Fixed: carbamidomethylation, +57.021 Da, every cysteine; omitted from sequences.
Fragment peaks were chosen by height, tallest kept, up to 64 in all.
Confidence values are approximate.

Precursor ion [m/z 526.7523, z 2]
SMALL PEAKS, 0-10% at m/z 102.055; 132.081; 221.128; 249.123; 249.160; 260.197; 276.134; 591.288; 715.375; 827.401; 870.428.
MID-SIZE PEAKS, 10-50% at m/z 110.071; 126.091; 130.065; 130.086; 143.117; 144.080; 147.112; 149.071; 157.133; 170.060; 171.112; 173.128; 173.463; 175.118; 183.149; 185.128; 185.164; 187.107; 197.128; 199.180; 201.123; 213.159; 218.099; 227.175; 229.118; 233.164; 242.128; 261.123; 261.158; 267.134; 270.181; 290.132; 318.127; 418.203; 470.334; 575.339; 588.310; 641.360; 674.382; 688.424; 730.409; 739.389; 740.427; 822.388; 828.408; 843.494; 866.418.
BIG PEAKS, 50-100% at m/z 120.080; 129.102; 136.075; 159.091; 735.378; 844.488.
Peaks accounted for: 175.118 is y1; 418.203 is y3; 588.310 is y5; 735.378 is y6; 866.418 is y7; 318.127 is b2; 290.132 is a2; 102.055 is imm(E); 120.080 is imm(F); 159.091 is imm(W)
Sequence: WMFGLNER
Confidence: almost certain, 98%
Monoisotopic mass: 1051.4909 Da; Precursor mass error: -0.8 ppm; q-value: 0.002; Residues whose order the peaks leave open: G4-L5, N6-E7

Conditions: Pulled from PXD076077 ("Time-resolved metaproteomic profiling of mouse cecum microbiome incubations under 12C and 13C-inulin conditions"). Protease used: trypsin. Acquisition details: instrument Orbitrap Fusion, fragmentation HCD.